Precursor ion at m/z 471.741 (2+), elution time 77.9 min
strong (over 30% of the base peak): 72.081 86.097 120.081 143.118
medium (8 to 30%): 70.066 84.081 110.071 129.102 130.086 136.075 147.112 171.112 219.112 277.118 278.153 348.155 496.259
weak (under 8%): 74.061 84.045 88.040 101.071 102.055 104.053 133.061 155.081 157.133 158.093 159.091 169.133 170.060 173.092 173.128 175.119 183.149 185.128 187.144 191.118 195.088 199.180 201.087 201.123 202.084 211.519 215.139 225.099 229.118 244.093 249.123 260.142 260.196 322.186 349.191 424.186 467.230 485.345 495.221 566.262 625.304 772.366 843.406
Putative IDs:
1) VAFEFAMK - 0.99
Mods: none; Theoretical neutral mass: 941.4681 Da; Share of listed intensity explained: 68%; Backbone bonds with an ion: 7 of 7
Labelled peaks: y(1)+ +K at 147.112 | y(2)+ +M at 278.153 | y(3)+ +A at 349.191 | y(4)+ +F at 496.259 | y(5)+ +E at 625.304 | y(6)+ +F at 772.366 | y(7)+ +A at 843.406 | b(2)+ +VA at 171.112 | y(1)-H2O+ at 129.102 | y(1)-NH3+ at 130.086 | y(2)-H2O+ at 260.142 | a(2)+ at 143.118 | internal AF-CO at 191.118 | internal AF at 219.112 | internal FE-CO at 249.123 | internal FE at 277.118 | internal AFE at 348.155 | internal FEF at 424.186 | internal AFEF at 495.221 | immonium V at 72.081 | immonium E-H2O at 84.045 | immonium K-NH3 at 84.081 | immonium E at 102.055 | immonium M at 104.053 | immonium F at 120.081

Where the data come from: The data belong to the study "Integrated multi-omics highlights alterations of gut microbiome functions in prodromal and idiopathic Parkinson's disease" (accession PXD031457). Protease used: trypsin. The experiment used Q Exactive HF as its mass spectrometer.